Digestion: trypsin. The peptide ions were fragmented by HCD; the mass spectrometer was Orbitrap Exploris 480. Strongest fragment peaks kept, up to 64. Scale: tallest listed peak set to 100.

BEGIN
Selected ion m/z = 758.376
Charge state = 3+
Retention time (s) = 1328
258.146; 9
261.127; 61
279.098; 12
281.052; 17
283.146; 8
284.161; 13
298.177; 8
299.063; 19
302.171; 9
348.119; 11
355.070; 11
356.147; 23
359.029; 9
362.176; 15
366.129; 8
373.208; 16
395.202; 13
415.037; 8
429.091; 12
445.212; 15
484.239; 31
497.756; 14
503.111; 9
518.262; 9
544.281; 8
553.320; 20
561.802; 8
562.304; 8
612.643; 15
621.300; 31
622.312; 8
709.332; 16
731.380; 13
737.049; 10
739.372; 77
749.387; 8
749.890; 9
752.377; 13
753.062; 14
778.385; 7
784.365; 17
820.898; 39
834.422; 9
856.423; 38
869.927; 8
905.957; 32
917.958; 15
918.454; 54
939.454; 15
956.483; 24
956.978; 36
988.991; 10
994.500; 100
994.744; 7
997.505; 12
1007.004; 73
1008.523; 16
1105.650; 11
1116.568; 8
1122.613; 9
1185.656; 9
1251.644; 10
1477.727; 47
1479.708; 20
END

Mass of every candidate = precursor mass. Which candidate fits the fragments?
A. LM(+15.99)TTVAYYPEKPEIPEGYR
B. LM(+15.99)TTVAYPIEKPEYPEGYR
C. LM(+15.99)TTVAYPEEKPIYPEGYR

Answer: C

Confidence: 0.99
Fragment ions: 994.500 y8; 739.372 y12 2+; 1007.004 y17 2+; 261.127 b2; 1477.727 y12; 820.898 y13 2+; 856.423 y14 2+; 956.978 y16 2+ M+1; 905.957 y15 2+; 621.300 y5; 484.239 int. PEEK; 956.483 y16 2+; 356.147 int. PEE; 784.365 y6; 373.208 int. TTVA; 445.212 b4-H2O; 362.176 b3; 497.756 y8 2+; 284.161 int. TTV-H2O; 395.202 y3; 752.377 precursor-H2O 3+; 737.049 precursor-CH4SO 3+; 1251.644 y10; 302.171 int. TTV; 258.146 int. EK; 544.281 b5-H2O; 298.177 b3-CH4SO; 562.304 y9 2+ M+1; 561.802 y9 2+; 778.385 b7-H2O